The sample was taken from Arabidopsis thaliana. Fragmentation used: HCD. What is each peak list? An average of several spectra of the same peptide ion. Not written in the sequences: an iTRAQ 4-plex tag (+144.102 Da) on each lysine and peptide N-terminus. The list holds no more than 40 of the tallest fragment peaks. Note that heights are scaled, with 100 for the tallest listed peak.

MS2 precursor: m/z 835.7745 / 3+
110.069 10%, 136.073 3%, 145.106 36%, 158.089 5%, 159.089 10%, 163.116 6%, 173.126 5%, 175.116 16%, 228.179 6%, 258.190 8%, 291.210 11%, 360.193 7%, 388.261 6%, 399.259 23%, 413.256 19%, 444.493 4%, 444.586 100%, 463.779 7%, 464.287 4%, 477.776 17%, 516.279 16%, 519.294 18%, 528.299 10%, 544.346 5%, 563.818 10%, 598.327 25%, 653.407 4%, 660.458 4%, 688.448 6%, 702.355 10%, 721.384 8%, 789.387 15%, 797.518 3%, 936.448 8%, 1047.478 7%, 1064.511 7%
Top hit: LTGKHETASIDQFSWGVANR - very high
PTMs: only the fixed ones
Elemental formula: C105[13C]6H173N31[15N]2O33
Intensity explained: 61%
Backbone bonds with an ion: 13 of 19
Source protein: Glutamine synthetase, chloroplastic/mitochondrial (GLN2, Q43127)
Position in protein: 350-369
Organism: Arabidopsis thaliana
Residues the ladder does not order: T2-K4, S9-D11, G16-V17, A18-N19
Peak annotations: [(110.069, "H immonium"), (145.106, "whole tag"), (158.089, "y1-NH3+"), (159.089, "W immonium"), (175.116, "y1+"), (258.190, "b1+"), (360.193, "y3+"), (388.261, "a3+"), (413.256, "b5++"), (477.776, "b6++"), (516.279, "y5+"), (519.294, "b7-H2O++"), (528.299, "b7++"), (563.818, "b8++"), (598.327, "b9-H2O++"), (660.458, "a4+"), (688.448, "b4+"), (702.355, "y6+"), (721.384, "b11++"), (789.387, "y7+"), (936.448, "y8+"), (1047.478, "y9-NH3+"), (1064.511, "y9+")]